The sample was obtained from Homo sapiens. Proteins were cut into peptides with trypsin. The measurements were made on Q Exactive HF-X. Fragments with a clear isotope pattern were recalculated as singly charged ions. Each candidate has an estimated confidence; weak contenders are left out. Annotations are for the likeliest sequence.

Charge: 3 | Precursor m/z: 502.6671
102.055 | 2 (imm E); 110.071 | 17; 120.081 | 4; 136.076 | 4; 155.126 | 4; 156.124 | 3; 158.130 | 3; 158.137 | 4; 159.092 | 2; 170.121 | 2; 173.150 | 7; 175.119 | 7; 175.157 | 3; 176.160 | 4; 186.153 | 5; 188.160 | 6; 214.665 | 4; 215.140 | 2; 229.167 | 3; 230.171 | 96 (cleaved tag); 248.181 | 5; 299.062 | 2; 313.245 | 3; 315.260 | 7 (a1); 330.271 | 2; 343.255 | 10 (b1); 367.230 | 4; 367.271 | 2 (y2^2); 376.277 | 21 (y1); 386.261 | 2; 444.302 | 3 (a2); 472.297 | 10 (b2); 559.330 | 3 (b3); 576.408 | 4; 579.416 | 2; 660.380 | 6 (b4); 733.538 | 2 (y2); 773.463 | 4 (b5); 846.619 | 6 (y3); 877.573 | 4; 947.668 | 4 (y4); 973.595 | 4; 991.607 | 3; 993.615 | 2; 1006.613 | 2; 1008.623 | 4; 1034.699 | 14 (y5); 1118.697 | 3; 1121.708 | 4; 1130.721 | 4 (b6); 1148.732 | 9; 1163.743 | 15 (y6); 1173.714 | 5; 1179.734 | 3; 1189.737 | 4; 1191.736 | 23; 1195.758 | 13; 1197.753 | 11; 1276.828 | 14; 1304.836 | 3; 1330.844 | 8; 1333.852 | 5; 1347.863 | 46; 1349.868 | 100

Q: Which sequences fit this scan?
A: [+229.1629]-LESTLK[+229.1629]K[+229.1629]
Certainty: very strong, 99%

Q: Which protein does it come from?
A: Girdin (CCDC88A, Q3V6T2), residues 961 to 967.

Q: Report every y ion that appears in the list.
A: y1, y2, y3, y4, y5 and y6.

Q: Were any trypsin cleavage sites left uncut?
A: 1 (after K6).